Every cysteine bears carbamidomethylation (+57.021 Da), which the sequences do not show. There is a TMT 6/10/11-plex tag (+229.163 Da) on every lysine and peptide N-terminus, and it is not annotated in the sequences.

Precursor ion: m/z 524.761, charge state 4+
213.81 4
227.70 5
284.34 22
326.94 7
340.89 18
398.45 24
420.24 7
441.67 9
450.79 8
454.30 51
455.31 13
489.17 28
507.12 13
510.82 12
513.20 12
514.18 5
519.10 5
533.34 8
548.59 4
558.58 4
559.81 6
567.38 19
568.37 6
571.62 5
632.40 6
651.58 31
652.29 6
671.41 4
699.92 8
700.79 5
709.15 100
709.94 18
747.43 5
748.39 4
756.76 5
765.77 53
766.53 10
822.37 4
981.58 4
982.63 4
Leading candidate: SHLLN(+0.98)CCPHDVLSGTR
Certainty: highly likely, 95%
Modified residues: deamidation on N5; Molecular formula: C84[13C]4H143N26[15N]O28S2; Monoisotopic mass: 2095.0142 Da; Share of listed intensity explained: 76%; Backbone bonds with an ion: 9 of 15; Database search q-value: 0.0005; Protein: Putative RNA-binding protein Luc7-like 2 (LUC7L2, Q9Y383); Species: Homo sapiens; Measured neutral mass: 2095.015 Da; Order not shown by the fragments: S1-H2, P8-H9, S13-R16
Identified fragments: y12++ 709.15 | y13++ 765.77 | b2 454.30 | y11++ 651.58 | b10+++ 489.17 | b5++ 398.45 | b3++ 284.34 | b3 567.38 | b4++ 340.89 | b2 M+1 455.31 | y13+++ 510.82 | y5 533.34 | y12-H2O++ 699.92 | y4 420.24 | b3 M+1 568.37 | y6 632.40 | y7 747.43 | b2++ 227.70 | y9 981.58 | y14++ 822.37

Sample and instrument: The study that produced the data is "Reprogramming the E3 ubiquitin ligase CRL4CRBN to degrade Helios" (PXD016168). Source organism: Homo sapiens. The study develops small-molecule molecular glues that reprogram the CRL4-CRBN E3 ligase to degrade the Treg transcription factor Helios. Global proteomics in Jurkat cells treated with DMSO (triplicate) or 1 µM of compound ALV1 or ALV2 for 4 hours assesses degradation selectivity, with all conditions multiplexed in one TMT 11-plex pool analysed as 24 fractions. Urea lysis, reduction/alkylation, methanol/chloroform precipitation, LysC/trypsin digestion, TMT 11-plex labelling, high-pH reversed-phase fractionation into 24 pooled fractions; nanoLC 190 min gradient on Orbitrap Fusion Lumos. Sample conditions: run type: fraction series; strain: Jurkat; material: cells; health: T-cell acute lymphoblastic leukemia cell line; time: 4 hours; tmt channels: vehicle (DMSO) x3, ALV1 1 µM, ALV2 1 µM; fraction: 8. The enzyme used for digestion was trypsin. These are CID spectra acquired on Orbitrap Fusion Lumos. Low-resolution MS/MS; allow 0.5 m/z on fragment masses.